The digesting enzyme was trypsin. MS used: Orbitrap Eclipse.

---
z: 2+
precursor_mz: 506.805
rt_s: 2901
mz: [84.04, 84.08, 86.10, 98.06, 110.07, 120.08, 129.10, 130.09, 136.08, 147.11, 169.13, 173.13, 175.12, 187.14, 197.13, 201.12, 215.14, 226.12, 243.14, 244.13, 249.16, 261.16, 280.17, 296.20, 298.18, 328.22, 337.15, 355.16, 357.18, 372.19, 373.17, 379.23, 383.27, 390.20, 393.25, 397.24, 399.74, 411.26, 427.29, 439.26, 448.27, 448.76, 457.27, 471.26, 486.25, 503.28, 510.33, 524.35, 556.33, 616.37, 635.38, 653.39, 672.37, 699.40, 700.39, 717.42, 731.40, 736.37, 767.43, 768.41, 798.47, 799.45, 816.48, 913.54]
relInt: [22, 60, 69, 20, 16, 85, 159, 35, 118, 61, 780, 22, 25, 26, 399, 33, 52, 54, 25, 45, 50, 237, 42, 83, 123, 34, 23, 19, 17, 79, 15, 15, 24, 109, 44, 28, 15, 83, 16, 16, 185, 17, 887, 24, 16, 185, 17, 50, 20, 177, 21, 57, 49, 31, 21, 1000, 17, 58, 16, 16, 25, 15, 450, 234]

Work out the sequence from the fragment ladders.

Since the precursor at m/z 506.805 has charge 2+, its neutral mass is 1011.595 Da.

y ladder, starting at 19.018 for water plus a proton, read from the C-terminus:
y1 147.11: +128.09 = K
y2 261.16: +114.05 = N
y3 390.20: +129.04 = E
y4 503.28: +113.08 = L/I
y5 616.37: +113.09 = L/I
y6 717.42: +101.05 = T
y7 816.48: +99.06 = V
y8 913.54: +97.06 = P
What remains between the final y ion and the whole peptide (MH+)? 99.06 = V

From the N-terminus, the b series, with one proton (1.007) as its origin:
b2 197.13: +196.12 = a gap (could be P + V, in either order)
b3 296.20: +99.07 = V
b4 397.24: +101.04 = T
b5 510.33: +113.09 = L/I

VPVTLLENK matches; calculated mass 1011.596 Da. The ladders do not distinguish L from I.

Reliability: 99%
Fragment assignments:
84.04,immonium E-H2O
84.08,immonium K-NH3
86.10,immonium L/I
129.10,y(1)-H2O
130.09,y(1)-NH3
147.11,y(1)
169.13,a(2)
173.13,int VT-CO
187.14,int TL-CO
197.13,b(2)
201.12,int VT
215.14,int TL
243.14,y(4)-H2O++
244.13,y(2)-NH3
261.16,y(2)
280.17,int PVT-H2O
296.20,b(3)
298.18,int PVT
328.22,int TLL
357.18,int LEN
372.19,y(3)-H2O
373.17,y(3)-NH3
379.23,b(4)-H2O
390.20,y(3)
397.24,b(4)
399.74,y(7)-H2O++
411.26,int PVTL
427.29,int VTLL
448.27,y(8)-H2O++
448.76,y(8)-NH3++
457.27,y(8)++
486.25,y(4)-NH3
503.28,y(4)
510.33,b(5)
524.35,int PVTLL
616.37,y(5)
653.39,int PVTLLE
699.40,y(6)-H2O
700.39,y(6)-NH3
717.42,y(6)
798.47,y(7)-H2O
799.45,y(7)-NH3
816.48,y(7)
913.54,y(8)